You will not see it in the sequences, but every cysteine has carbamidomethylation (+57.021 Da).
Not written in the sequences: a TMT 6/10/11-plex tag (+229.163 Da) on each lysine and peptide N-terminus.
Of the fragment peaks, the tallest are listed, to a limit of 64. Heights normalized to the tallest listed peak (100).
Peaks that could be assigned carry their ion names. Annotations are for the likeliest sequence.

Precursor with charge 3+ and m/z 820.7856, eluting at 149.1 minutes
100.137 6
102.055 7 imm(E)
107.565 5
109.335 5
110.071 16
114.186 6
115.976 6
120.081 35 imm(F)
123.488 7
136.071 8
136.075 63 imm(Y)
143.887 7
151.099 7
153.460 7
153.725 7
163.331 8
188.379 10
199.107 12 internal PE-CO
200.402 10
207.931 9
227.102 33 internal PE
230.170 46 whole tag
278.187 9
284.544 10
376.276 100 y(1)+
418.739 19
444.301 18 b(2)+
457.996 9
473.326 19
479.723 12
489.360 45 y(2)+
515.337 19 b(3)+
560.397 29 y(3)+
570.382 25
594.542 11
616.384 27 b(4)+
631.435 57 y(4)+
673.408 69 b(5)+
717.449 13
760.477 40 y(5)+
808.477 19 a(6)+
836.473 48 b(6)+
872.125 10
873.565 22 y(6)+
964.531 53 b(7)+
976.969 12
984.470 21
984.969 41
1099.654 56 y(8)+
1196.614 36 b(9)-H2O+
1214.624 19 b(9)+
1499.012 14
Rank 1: TLATGYQYSFPELEAALK (confidence 0.99)
Chemical formula: C109[13C]8H180N22[15N]2O33; Monoisotopic mass: 2459.3354 Da; Error: -0.2 ppm; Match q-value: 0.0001; From protein: Short chain dehydrogenase/reductase family 39U member 1 (SDR39U1, A0ABI7Y8B1); Taxon: Felis catus; Observed mass: 2459.335 Da

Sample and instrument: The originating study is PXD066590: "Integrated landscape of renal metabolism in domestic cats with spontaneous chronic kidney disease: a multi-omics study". Material from Felis catus was analysed. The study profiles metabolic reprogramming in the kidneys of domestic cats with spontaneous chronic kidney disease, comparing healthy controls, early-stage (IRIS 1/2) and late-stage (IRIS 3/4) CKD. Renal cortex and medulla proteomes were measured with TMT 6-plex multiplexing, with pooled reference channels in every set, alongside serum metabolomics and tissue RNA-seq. Sample details: material: kidney medulla. The digestion used trypsin. Which instrument? Orbitrap Fusion Lumos.